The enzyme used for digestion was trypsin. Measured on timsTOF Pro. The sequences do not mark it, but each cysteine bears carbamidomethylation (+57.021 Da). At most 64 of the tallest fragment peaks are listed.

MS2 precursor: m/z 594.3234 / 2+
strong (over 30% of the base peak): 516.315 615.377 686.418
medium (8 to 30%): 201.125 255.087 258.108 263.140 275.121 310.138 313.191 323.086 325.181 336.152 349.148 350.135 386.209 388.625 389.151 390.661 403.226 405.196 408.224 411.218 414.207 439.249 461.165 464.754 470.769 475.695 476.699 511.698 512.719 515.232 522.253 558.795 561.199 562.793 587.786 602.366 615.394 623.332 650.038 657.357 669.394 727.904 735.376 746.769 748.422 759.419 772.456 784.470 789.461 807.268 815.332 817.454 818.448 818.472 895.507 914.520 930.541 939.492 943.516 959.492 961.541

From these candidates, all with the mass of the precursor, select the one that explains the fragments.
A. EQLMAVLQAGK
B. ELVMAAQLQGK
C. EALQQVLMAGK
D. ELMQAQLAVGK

Choice A (EQLMAVLQAGK).

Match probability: 99%
Peak labels:
403.226	y4+
516.315	y5+
615.377	y6+
686.418	y7+
817.454	y8+
930.541	y9+
258.108	b2+
386.209	y4-NH3+
669.394	y7-NH3+